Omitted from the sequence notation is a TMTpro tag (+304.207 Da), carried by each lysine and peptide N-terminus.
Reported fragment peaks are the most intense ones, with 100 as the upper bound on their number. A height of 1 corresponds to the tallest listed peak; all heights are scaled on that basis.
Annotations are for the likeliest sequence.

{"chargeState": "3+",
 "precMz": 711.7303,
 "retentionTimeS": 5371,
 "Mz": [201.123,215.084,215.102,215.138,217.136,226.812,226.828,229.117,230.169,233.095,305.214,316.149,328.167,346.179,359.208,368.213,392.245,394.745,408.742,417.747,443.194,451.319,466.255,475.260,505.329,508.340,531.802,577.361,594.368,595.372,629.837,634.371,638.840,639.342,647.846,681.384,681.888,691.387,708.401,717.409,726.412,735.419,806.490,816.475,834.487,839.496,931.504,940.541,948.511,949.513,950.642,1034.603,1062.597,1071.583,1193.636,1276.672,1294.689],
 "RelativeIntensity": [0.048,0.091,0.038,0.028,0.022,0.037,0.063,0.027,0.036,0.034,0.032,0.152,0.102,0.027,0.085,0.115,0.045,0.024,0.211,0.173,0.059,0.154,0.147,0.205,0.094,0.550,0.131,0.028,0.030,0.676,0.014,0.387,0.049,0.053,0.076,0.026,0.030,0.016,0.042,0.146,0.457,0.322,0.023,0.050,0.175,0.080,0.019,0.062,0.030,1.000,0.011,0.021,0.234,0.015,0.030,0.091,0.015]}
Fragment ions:
int. TV: 201.12
int. MT-H2O: 215.08
int. VD: 215.10
int. TL: 215.14
int. DL: 229.12
int. MT: 233.10
intact tag: 305.21
int. TVD: 316.15
int. LMT-H2O: 328.17
int. LMT: 346.18
b(1): 392.25
y(1): 451.32
b(2): 505.33
y(2): 508.34
y(3)-H2O: 577.36
y(3): 595.37
b(3): 634.37
y(4)-H2O: 708.40
b(4)-H2O: 717.41
y(4): 726.41
b(4): 735.42
a(5): 806.49
b(5)-H2O: 816.48
b(5): 834.49
y(5): 839.50
b(6)-H2O: 931.50
y(6): 940.54
b(6): 949.51
a(7): 1034.60
b(7): 1062.60
y(7): 1071.58
b(8): 1193.64
b(9)-H2O: 1276.67
b(9): 1294.69
Best hit: SIETVDLMTLMSGK
Probability: 0.80
Competing matches: SLETVDLMTLMSGK, probability 0.20
I/L variants: identical fragment masses.
Measured neutral mass: 2132.169 Da

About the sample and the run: Organism of origin: Bdellovibrio bacteriovorus HD100. Recorded for this sample: strain: HD100 and K-12 MG1655; material: cell pellet; genotype: wild type; medium: Ca/HEPES buffer. Proteolysis: trypsin. Analysis was carried out on Orbitrap Fusion Lumos.